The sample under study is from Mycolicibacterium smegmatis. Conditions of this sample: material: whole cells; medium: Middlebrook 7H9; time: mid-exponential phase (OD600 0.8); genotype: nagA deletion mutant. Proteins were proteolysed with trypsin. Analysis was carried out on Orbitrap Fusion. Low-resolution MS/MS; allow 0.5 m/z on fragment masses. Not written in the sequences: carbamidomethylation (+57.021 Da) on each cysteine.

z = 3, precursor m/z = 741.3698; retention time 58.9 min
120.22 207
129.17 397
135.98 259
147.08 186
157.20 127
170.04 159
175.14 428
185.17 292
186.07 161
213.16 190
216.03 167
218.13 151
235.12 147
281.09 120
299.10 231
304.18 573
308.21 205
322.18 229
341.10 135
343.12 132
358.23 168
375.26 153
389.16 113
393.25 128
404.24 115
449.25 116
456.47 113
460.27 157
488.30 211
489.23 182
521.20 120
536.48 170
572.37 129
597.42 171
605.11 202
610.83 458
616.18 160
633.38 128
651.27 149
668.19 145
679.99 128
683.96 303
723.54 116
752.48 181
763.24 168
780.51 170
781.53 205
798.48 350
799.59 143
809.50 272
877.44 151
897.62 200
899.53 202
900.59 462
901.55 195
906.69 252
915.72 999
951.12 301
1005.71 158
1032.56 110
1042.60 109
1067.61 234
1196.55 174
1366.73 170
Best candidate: SSFAPDGGHGLEGLVNSHALTR
Certainty: near certain, 99%
Modified residues: none
Theoretical neutral mass: 2221.0876 Da
Mass error: -0.0 ppm
Intensity explained: 47%
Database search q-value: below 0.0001
Source protein: amidase (MSMEG_3505, A0QY21)
Location: 205-226
Residues whose order the peaks leave open: S1-F3, P5-D6, G10-L11, G13-L14, N16-S17, L20-R22
Peak annotations:
y3+ +LTR	389.16
y4+ +A	460.27
y5+ +H	597.42
y7+ +NS	798.48
y8+ +V	897.62
y8++	449.25
y10+ +GL	1067.61
y11+ +E	1196.55
y13+ +GL	1366.73
y13++	683.96
y14++ +H	752.48
y15+++ +G	521.20
y16++ +G	809.50
y18++ +PD	915.72
y18+++	610.83
y19++ +A	951.12
b3+ +SSF	322.18
b4+ +A	393.25
b3-H2O+	304.18
b4-H2O+	375.26
a2+	147.08
y1+ or b2+	175.14
imm F	120.22
y7+ isotope	799.59